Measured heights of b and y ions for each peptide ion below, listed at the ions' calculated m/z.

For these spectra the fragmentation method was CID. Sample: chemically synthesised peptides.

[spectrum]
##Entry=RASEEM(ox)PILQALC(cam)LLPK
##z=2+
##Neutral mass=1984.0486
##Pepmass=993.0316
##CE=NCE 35
M/Z          Int.         ion
573.263      18           b5
586.292      9            b10++
621.811      45           b11++
630.364      9            y5
678.353      18           b12++
720.298      18           b6
758.368      36           b13++
814.486      27           y7
871.452      18           b15++
930.435      18           b8
942.544      9            y8
1043.519     18           b9
1171.578     18           b10
1242.615     9            b11
1265.765     9            y11
1355.699     18           b12
1628.813     18           b14
1741.898     100          b15

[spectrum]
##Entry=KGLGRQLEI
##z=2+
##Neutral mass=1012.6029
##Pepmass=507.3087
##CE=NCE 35
M/Z          Int.         ion
186.124      3            b2
261.145      3            y2
299.208      3            b3
320.698      3            b6++
356.229      2            b4
374.229      2            y3
377.240      19           b7++
414.751      1            y7++
441.761      100          b8++
443.261      6            y8++
512.330      3            b5
640.389      5            b6
658.388      3            y5
715.410      17           y6
753.473      15           b7
828.494      15           y7
882.516      5            b8
885.515      93           y8

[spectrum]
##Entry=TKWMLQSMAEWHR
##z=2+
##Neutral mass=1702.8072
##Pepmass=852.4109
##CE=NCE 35
M/Z          Int.         ion
312.178      13           y2
415.192      3            y6++
416.229      19           b3
438.226      4            b7++
458.708      3            y7++
498.257      52           y3
503.746      5            b8++
522.738      3            y8++
539.265      3            b9++
547.270      27           b4
579.280      14           y9++
627.300      40           y4
644.800      3            y10++
660.354      44           b5
696.826      5            b11++
698.337      55           y5
737.840      49           y11++
765.355      6            b12++
788.412      47           b6
801.887      9            y12++
829.377      47           y6
875.444      9            b7
916.409      100          y7
1006.485     13           b8
1044.468     84           y8
1077.522     14           b9
1157.552     56           y9
1206.565     25           b10
1288.593     42           y10
1392.644     14           b11
1474.672     26           y11
1529.703     18           b12

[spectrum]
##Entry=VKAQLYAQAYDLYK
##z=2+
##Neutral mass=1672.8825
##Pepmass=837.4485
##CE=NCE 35
M/Z          Int.         ion
299.208      4            b3
310.176      9            y2
387.729      1            b7++
423.260      16           y3
427.266      3            b4
451.758      3            b8++
486.245      2            y8++
487.277      1            b9++
538.287      13           y4
540.350      13           b5
567.777      2            y9++
626.322      3            b11++
682.864      3            b12++
688.348      2            y11++
701.350      17           y5
703.414      28           b6
723.867      5            y12++
764.396      5            b13++
772.388      31           y6
774.451      25           b7
787.914      20           y13++
900.446      25           y7
902.509      16           b8
971.483      66           y8
973.547      16           b9
1134.547     100          y9
1136.610     15           b10
1247.631     47           y10
1251.637     28           b11
1364.721     20           b12
1375.689     23           y11
1446.726     69           y12
1527.784     15           b13

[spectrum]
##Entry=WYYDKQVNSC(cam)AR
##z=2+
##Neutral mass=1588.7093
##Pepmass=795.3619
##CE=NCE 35
M/Z          Int.         ion
246.156      4            y2
350.150      21           b2
406.187      6            y3
442.701      4            b6++
481.745      19           y8++
493.219      16           y4
513.213      10           b3
539.259      2            y9++
549.256      6            b8++
592.772      1            b9++
607.262      64           y5
620.791      82           y10++
628.240      19           b4
702.322      45           y11++
706.330      71           y6
708.306      4            b11++
756.335      15           b5
834.389      100          y7
884.394      19           b6
962.484      53           y8
983.462      24           b7
1077.511     48           y9
1097.505     5            b8
1184.537     3            b9
1240.574     35           y10
1344.568     2            b10
1403.637     1            y11
1415.605     4            b11

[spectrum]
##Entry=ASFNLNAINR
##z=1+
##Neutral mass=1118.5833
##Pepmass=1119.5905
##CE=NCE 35
M/Z          Int.         ion
402.246      28           y3
420.188      20           b4
473.283      46           y4
533.272      49           b5
587.326      44           y5
647.315      38           b6
700.410      97           y6
718.352      87           b7
814.453      100          y7
831.436      39           b8
945.479      13           b9
961.521      56           y8
1048.553     24           y9

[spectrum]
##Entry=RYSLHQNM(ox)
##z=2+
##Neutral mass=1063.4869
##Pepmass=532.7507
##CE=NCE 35
M/Z          Int.         ion
166.053      10           y1
280.096      14           y2
320.172      3            b2
329.177      3            b5++
373.169      3            y6++
393.206      25           b6++
407.204      5            b3
408.155      14           y3
450.228      100          b7++
454.700      3            y7++
520.288      31           b4
545.214      14           y4
657.347      61           b5
658.298      24           y5
745.330      3            y6
785.405      41           b6
899.448      15           b7

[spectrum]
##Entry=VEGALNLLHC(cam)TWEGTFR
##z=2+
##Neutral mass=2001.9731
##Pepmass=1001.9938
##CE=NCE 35
M/Z          Int.         ion
322.187      2            y2
423.235      2            y3
470.261      2            b5
480.257      18           y4
584.304      2            b6
597.261      4            y9++
609.299      9            y5
653.803      3            y10++
697.388      7            b7
710.346      2            y11++
767.367      10           y12++
795.378      13           y6
810.472      6            b8
823.909      14           y13++
859.428      6            y14++
887.938      49           y15++
896.426      19           y7
947.531      29           b9
952.460      6            y16++
1056.457     52           y8
1107.562     8            b10
1193.516     100          y9
1208.609     5            b11
1306.600     47           y10
1394.688     3            b12
1419.684     15           y11
1523.731     12           b13
1533.727     14           y12
1646.811     2            y13
1681.800     1            b15
1828.869     2            b16